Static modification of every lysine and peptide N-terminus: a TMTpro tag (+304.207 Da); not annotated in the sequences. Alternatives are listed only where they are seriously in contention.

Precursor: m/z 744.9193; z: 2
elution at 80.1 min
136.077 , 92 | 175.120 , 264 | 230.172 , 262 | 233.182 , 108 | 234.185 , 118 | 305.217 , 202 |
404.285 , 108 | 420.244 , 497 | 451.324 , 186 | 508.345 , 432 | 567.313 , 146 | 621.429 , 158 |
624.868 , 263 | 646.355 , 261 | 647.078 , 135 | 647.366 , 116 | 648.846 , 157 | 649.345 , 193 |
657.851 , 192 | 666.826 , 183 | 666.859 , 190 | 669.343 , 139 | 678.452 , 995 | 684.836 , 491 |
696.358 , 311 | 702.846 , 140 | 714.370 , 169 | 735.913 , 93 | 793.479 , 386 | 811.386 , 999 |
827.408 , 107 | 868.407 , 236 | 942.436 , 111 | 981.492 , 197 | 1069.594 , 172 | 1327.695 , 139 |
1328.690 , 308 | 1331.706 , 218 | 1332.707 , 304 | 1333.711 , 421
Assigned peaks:
- 811.386: b4
- 678.452: y4
- 420.244: b1
- 508.345: y2
- 793.479: y5
- 696.358: b3
- 868.407: b5
- 305.217: whole tag
- 981.492: b6
- 451.324: y1
- 1069.594: y7
- 621.429: y3
- 567.313: b2
- 735.913: prec-H2O++
Possible peptides:
1) DFEDGIGK [0.99]
PTMs: only the fixed ones
Chemical formula: C54[13C]14H107N11[15N]4O21
Explained intensity: 49%
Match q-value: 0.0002
Source protein: Carnitine O-palmitoyltransferase 2, mitochondrial (Cpt2, Q3UDA8)
Residues: 86-93
Stretches of unproven order: none

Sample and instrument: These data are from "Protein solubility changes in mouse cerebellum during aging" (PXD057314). Species of origin: Mus musculus. Sample conditions: run type: fraction series; material: cerebellum; fraction: 54. Cleavage enzyme: trypsin. The measurements used Orbitrap Exploris 480 as the mass spectrometer and HCD for fragmentation.